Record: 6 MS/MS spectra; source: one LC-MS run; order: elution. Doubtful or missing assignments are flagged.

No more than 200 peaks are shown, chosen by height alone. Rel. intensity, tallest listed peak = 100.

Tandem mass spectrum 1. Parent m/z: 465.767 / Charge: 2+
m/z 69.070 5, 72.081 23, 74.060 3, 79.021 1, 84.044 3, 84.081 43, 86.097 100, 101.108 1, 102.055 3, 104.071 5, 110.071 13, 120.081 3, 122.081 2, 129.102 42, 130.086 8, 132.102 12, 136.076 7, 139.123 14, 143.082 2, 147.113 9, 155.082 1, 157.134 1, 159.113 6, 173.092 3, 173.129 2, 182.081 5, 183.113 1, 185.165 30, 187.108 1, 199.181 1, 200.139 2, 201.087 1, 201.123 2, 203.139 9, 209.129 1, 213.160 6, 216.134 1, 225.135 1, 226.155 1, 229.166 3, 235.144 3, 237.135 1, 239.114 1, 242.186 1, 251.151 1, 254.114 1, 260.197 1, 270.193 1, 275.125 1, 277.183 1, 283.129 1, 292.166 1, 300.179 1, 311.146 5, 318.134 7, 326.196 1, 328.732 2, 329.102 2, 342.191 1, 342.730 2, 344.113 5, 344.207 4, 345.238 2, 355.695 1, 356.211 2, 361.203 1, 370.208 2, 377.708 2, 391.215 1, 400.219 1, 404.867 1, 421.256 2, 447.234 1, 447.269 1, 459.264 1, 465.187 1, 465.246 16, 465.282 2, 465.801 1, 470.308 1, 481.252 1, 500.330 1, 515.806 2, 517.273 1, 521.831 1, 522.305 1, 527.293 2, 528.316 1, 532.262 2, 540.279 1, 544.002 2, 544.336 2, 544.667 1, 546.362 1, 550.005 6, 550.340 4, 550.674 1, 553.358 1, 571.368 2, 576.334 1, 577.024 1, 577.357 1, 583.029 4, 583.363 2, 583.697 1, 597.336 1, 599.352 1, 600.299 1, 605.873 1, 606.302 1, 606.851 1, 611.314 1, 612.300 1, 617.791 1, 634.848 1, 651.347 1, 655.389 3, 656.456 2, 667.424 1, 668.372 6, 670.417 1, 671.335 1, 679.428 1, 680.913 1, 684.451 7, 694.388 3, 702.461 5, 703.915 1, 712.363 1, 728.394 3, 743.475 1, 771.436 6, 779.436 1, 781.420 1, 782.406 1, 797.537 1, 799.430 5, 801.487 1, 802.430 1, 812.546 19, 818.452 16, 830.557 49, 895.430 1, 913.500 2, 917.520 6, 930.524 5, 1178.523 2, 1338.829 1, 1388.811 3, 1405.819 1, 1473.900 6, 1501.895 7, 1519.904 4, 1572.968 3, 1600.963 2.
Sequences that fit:
1. KAAEKEAAL | 60%
Interpreted peaks: [(84.044, "Imm-E-H2O"), (84.081, "Imm-K-NH3"), (86.097, "Imm-L/I"), (101.108, "a1"), (102.055, "Imm-E"), (132.102, "y1"), (183.113, "b2-NH3"), (200.139, "b2"), (203.139, "y2"), (355.695, "b7-H2O^2"), (391.215, "b8-H2O^2"), (400.219, "b4"), (528.316, "b5"), (728.394, "b7"), (771.436, "a8"), (781.420, "b8-H2O"), (782.406, "b8-NH3"), (799.430, "b8"), (802.430, "y8"), (930.524, "parent")]

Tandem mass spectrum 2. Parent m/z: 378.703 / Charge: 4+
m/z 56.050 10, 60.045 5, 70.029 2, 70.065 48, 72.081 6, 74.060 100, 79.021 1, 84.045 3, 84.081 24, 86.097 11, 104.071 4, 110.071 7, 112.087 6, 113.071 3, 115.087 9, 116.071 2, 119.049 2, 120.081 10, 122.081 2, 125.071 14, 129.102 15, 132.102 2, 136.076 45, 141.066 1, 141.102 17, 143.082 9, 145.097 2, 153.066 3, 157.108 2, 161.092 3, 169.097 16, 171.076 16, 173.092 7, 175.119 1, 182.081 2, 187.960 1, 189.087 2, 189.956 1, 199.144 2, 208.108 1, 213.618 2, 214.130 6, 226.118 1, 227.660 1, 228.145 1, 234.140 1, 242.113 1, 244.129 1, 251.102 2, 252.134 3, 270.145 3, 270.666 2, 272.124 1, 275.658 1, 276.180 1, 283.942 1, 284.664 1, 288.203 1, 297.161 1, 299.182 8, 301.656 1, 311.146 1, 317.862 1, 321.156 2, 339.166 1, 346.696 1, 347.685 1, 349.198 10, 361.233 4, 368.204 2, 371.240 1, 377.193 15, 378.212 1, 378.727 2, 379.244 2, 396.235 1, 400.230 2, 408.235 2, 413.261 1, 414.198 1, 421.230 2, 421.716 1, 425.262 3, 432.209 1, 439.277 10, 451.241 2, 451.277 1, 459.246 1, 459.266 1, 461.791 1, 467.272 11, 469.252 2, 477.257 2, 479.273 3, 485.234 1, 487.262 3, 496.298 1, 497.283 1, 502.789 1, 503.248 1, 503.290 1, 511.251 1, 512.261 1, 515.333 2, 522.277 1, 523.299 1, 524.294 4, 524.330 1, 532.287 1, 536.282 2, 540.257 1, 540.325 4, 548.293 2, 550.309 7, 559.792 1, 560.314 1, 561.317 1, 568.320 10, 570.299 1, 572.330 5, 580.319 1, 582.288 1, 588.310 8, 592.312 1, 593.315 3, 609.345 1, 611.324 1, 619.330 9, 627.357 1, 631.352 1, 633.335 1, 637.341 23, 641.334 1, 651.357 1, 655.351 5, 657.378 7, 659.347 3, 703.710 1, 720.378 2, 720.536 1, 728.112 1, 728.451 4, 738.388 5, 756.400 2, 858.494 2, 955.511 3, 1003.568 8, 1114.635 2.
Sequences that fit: unidentified

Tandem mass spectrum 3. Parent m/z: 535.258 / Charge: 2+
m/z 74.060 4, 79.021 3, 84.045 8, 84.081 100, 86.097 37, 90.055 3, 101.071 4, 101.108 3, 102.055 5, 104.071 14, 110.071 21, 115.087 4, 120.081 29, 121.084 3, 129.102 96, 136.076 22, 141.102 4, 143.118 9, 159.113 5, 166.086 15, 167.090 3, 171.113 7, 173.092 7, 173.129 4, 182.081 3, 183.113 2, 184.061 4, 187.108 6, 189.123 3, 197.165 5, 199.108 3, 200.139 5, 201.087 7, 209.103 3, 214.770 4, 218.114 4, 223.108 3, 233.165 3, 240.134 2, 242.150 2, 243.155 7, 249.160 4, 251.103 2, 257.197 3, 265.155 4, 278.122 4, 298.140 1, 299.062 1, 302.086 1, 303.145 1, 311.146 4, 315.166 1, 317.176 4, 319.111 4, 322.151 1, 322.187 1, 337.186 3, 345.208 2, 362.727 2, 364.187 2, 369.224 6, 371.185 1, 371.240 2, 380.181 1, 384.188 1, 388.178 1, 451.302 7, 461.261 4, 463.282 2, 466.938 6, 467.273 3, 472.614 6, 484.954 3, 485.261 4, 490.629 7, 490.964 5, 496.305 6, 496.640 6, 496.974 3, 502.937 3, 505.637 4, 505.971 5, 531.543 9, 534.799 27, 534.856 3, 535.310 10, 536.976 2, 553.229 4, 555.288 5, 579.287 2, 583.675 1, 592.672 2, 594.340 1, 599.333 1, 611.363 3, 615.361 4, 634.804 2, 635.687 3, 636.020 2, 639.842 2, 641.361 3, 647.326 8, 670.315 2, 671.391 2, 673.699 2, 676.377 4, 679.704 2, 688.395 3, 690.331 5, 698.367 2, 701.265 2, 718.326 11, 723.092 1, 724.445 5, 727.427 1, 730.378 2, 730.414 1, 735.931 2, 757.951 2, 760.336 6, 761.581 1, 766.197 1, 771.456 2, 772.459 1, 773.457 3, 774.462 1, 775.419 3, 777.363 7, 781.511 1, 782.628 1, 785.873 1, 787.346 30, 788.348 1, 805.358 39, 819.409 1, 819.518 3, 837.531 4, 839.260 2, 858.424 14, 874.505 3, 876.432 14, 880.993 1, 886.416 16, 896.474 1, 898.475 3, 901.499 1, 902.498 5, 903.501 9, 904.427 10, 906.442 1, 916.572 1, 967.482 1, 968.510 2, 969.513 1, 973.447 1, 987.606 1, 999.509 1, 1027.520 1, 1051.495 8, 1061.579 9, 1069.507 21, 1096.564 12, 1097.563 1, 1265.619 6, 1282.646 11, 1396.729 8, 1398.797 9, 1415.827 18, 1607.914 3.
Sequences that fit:
1. YSSRSHSVF | 35%
Interpreted peaks: [(110.071, "Imm-H"), (120.081, "Imm-F"), (121.084, "Imm-F M+1"), (136.076, "Imm-Y"), (166.086, "y1"), (167.090, "y1 M+1"), (223.108, "a2"), (251.103, "b2"), (265.155, "y2"), (690.331, "a6"), (718.326, "b6"), (777.363, "a7"), (787.346, "b7-H2O"), (788.348, "b7-H2O M+1"), (805.358, "b7"), (819.409, "y7"), (876.432, "a8"), (886.416, "b8-H2O"), (904.427, "b8"), (906.442, "y8"), (1069.507, "parent")]

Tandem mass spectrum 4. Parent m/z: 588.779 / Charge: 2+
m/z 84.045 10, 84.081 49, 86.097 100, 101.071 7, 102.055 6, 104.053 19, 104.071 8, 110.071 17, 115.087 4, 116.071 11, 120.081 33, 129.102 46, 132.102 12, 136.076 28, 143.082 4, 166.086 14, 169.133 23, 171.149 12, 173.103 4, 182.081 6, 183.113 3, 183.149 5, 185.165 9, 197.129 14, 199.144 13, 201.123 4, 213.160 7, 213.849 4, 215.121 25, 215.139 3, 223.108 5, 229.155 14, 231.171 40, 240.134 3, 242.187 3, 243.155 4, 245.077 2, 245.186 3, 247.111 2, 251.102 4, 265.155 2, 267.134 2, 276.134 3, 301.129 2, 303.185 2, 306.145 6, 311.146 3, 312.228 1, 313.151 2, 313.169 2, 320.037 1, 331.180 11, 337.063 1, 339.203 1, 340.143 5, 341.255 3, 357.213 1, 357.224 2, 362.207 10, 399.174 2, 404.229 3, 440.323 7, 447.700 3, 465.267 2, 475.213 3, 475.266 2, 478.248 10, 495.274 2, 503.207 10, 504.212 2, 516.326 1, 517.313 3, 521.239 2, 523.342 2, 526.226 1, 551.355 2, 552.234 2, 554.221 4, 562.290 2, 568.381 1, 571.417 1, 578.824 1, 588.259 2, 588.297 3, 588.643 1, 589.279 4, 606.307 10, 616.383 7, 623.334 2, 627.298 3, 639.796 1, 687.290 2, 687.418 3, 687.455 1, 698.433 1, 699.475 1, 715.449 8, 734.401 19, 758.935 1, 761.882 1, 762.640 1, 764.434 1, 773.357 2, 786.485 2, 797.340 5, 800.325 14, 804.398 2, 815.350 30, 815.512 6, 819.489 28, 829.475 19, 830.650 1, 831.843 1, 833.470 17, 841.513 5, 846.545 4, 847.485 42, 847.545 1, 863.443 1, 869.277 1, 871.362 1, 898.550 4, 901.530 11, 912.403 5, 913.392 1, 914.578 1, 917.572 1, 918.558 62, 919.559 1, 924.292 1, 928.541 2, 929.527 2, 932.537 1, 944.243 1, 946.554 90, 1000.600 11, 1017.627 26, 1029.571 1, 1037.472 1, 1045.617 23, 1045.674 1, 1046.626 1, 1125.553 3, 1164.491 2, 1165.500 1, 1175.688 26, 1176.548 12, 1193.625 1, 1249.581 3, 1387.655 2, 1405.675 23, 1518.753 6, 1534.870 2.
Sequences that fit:
1. MAHYPSQPVF | 85%
Calculated mass: 1175.5434 Da | Matched intensity: 17% | Protein match: Ataxin-2-like protein (ATXN2L, Q8WWM7) | Residues: 805-814 | Residues the ladder does not order: M1-H3, P5-S6
Interpreted peaks: [(84.045, "Imm-Q-NH3"), (101.071, "Imm-Q"), (104.053, "Imm-M"), (110.071, "Imm-H"), (120.081, "Imm-F"), (136.076, "Imm-Y"), (166.086, "y1"), (265.155, "y2"), (340.143, "b3"), (362.207, "y3"), (399.174, "b7-H2O^2"), (447.700, "b8-H2O^2"), (475.213, "a4"), (503.207, "b4"), (504.212, "b4 M+1"), (687.290, "b6"), (797.340, "b7-H2O"), (815.350, "b7"), (912.403, "b8"), (1176.548, "parent")]

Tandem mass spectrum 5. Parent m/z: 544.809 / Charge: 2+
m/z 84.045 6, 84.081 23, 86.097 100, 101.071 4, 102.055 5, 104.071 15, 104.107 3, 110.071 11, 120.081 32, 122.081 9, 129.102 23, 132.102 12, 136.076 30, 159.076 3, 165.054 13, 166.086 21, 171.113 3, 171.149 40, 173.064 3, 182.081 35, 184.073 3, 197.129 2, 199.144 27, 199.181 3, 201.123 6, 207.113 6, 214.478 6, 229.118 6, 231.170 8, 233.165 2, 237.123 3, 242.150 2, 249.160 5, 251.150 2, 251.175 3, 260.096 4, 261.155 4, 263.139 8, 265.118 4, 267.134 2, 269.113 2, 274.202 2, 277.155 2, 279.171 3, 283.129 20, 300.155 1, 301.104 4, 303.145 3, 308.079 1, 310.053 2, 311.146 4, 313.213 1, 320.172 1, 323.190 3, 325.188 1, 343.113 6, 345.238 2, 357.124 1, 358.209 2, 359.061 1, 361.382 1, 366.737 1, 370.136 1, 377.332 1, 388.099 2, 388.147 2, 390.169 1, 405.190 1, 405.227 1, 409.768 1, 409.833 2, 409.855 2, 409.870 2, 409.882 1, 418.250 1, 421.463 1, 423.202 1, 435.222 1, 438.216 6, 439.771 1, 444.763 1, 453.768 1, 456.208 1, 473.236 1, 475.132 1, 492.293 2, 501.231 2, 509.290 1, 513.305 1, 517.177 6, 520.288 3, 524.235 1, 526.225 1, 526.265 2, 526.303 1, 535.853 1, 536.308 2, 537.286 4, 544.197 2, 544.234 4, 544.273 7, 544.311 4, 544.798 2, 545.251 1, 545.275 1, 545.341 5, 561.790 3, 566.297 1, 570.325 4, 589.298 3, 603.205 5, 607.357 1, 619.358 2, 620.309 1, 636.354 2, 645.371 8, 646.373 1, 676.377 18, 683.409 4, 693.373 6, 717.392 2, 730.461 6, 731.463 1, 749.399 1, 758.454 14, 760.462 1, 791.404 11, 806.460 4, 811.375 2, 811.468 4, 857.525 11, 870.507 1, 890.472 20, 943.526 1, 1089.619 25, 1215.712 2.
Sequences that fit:
1. VVVDGVRTPF | 99%
Calculated mass: 1087.6026 Da | Matched intensity: 23% | Protein match: Trifunctional enzyme subunit beta, mitochondrial (HADHB, P55084) | Residues: 55-64 | Residues the ladder does not order: R7-T8
Interpreted peaks: [(120.081, "Imm-F"), (166.086, "y1"), (171.149, "a2"), (199.144, "b2"), (263.139, "y2"), (405.227, "b8-NH3^2"), (520.288, "y4"), (619.358, "y5"), (676.377, "y6"), (791.404, "y7"), (890.472, "y8")]

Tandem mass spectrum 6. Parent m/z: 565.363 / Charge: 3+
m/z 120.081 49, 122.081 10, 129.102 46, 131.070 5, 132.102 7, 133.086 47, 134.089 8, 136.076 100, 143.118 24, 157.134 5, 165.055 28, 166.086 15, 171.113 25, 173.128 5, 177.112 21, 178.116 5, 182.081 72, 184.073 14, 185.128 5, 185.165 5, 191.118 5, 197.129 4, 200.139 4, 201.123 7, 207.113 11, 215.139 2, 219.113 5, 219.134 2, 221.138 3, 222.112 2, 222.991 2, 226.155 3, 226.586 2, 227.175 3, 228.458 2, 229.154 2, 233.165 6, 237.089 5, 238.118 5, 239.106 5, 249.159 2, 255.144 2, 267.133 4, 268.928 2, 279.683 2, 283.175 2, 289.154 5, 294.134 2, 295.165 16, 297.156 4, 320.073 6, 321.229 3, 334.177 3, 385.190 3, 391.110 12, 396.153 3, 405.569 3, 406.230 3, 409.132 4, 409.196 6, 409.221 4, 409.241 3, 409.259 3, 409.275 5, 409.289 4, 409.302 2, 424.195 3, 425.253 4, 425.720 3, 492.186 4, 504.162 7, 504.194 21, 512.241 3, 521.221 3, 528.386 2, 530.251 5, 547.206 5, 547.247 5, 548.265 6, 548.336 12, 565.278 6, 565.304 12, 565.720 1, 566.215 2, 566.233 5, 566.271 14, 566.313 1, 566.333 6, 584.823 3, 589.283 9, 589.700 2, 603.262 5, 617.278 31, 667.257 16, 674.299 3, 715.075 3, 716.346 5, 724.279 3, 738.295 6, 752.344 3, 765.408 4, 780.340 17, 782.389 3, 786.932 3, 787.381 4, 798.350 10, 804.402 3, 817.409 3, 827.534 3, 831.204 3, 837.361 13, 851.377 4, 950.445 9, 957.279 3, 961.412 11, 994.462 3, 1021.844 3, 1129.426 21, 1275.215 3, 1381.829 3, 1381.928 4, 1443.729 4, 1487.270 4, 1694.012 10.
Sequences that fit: no reliable match

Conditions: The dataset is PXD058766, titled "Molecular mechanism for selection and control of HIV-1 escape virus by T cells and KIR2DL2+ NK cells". Species listed for the study: Homo sapiens and Human immunodeficiency virus 1. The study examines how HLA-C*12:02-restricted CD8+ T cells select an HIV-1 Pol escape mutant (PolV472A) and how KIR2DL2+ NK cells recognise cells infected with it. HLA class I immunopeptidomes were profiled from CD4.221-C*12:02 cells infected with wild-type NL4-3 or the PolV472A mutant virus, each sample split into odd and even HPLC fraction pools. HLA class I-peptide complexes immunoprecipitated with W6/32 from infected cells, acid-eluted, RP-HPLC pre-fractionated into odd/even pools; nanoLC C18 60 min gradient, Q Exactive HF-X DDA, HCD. Sample conditions: strain: CD4.221-C*12:02; material: B lymphoblastoid cells; treatment: HIV-1 NL4-3 PolV472A infection; genotype: virus Pol V472A mutant; time: 3 days post infection; extract: HLA class I peptides (W6/32 immunoprecipitation); fraction: odd fraction pool. No protease digestion was performed before the peptides were measured.